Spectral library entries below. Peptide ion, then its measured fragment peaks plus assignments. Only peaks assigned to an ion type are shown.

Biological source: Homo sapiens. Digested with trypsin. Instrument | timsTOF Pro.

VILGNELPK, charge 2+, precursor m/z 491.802
244.168 19 y2+
285.156 4 internal LGN
301.115 21 internal GNE
357.179 4 internal NEL
357.250 14 y3+
398.243 3 internal ILGN
414.199 41 internal LGNE
583.307 3 y5-NH3+
600.335 3 y5+
609.331 2 b6-NH3+
657.356 57 y6+
770.442 100 y7+
883.528 10 y8+
Estimated probability: 99%

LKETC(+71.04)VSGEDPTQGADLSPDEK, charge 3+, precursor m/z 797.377
258.148 9 y2-H2O+
276.155 9 y2+
389.130 12 internal SGED
488.237 47 y4+
521.247 10 y10-H2O++
530.253 11 y10++
567.267 12 b10++
571.776 8 y11-H2O++
575.267 36 y5+
620.787 11 y12-NH3++
629.303 63 y12++
666.315 29 b12++
688.362 8 y6+
721.336 16 b13-H2O++
721.836 18 b13-NH3++
730.340 18 b13++
745.395 34 b6+
749.844 12 b14-H2O++
758.850 12 b14++
791.700 30 p-NH3+++
803.379 43 y7+
823.365 8 y16++
823.859 10 y16++ isotope
832.420 13 b7+
874.412 22 y8+
931.434 100 y9+
1018.487 8 b9+
1042.469 15 y10-NH3+
1059.491 27 y10+
1133.514 55 b10+
Estimated probability: 99%